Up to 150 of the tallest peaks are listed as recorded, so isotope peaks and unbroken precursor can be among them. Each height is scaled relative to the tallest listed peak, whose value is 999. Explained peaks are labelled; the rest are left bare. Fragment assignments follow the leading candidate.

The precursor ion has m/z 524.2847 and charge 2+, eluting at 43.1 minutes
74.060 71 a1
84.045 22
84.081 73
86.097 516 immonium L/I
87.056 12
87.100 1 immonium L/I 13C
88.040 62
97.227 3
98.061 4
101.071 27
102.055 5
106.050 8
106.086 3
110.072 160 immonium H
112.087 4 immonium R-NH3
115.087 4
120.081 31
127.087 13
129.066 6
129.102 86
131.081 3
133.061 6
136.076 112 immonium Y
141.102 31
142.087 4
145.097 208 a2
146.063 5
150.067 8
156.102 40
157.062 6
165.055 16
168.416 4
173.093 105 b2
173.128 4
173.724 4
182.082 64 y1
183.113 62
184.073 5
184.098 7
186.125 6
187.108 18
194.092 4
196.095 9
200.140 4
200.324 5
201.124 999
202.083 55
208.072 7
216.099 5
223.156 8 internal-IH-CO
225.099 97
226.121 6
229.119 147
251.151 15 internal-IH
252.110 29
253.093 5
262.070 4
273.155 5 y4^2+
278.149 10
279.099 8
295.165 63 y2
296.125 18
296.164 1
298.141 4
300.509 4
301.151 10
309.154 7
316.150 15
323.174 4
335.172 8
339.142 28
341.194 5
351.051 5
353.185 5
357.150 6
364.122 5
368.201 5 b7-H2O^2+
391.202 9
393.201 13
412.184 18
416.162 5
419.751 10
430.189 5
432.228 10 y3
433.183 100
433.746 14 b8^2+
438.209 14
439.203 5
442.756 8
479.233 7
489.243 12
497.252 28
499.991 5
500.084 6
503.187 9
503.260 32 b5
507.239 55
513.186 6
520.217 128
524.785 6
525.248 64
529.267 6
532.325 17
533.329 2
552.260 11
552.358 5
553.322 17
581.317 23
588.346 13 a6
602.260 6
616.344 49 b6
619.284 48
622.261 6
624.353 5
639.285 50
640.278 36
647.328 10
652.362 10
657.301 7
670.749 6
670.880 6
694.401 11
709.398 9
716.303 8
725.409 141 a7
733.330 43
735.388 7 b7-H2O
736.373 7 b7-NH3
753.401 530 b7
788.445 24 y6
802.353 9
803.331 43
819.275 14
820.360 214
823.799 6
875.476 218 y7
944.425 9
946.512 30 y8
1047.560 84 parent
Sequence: TASSRIHIY (near certain, 99%)
Modified residues: none
Error: +3.8 ppm
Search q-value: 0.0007
Protein match: U3 small nucleolar RNA-associated protein 15 homolog (UTP15, Q8TED0)
Organism: Homo sapiens
Measured neutral mass: 1046.555 Da
Order taken from the database: S4-R5

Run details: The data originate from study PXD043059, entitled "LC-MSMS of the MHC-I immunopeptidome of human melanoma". The sample comes from Homo sapiens. The sample: extract: MHC class I immunoprecipitated peptides. Proteolytic digestion was not part of the sample preparation. The measurements were made on orbitrap.